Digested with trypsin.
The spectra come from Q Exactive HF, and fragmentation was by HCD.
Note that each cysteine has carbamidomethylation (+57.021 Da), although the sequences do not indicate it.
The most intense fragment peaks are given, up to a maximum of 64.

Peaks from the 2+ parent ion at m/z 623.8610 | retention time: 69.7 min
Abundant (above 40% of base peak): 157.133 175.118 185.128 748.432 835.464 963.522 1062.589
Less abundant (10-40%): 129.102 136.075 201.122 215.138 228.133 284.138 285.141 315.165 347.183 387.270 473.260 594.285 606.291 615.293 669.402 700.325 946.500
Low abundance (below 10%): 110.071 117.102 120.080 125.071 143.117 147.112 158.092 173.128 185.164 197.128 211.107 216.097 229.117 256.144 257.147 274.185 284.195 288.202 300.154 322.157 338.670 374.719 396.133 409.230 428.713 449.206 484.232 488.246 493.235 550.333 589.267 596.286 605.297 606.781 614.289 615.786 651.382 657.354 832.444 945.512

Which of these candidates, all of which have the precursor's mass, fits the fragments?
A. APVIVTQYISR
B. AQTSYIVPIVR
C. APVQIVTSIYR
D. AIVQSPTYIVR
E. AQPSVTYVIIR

D
b and y ions with a match: 1 for A, 3 for B, 1 for C, 12 for D and 2 for E.

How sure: 99%
Ion assignments: y7 (835.46), a2 (157.13), y6 (748.43), y1 (175.12), y8 (963.52), b2 (185.13), y9 (1062.59), VQ internal (228.13), y8-17 (946.50), imm. Y (136.08), y8-18(2+) (473.26), VQS internal (315.17), y3 (387.27), b3 (284.20), y1-17 (158.09), y8-18 (945.51), QS internal (216.10), y7-18(2+) (409.23), y4 (550.33), y6(2+) (374.72), y5 (651.38), y2 (274.19)